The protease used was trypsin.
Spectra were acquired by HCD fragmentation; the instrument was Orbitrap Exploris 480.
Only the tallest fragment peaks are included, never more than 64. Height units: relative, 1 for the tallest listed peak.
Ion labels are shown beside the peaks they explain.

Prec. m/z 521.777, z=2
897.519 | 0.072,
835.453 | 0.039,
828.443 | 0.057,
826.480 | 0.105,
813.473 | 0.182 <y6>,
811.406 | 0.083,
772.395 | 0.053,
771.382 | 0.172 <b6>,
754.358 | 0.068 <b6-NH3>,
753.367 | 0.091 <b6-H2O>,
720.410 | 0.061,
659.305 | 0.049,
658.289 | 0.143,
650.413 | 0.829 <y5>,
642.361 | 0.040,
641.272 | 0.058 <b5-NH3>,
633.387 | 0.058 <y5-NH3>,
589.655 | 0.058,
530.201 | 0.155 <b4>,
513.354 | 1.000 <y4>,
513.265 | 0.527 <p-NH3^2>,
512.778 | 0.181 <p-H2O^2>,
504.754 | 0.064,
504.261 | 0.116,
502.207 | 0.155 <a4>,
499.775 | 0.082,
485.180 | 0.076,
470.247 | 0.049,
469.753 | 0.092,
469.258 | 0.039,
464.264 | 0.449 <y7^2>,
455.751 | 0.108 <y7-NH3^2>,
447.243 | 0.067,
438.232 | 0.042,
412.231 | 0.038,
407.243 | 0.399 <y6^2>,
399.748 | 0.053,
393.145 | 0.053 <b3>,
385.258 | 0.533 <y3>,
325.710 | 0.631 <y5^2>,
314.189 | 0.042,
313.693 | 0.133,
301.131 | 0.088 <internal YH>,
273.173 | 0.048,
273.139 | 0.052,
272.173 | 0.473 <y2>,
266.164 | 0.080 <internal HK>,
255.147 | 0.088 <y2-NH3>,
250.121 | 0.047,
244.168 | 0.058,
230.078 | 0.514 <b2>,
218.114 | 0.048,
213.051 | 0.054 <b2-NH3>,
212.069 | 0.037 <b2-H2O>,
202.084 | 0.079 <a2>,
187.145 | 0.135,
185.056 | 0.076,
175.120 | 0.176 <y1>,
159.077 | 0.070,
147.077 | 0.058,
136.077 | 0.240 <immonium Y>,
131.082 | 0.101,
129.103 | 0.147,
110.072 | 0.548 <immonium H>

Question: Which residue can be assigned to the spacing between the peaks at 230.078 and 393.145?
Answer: The observed gap, 163.067, agrees with the residue mass of tyrosine (Y), 163.063.

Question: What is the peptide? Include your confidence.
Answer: DNYHKLPR (prob. 99%)

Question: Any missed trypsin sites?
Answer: 1; cleavage was missed after K5.

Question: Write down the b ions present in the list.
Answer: b2, b3, b4 and b6.

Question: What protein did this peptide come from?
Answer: Tungsten cofactor oxidoreducase radical SAM maturase (SAMN02745219_02400, A0A1M6IQS3, Desulfofundulus thermosubterraneus), residues 220 to 227.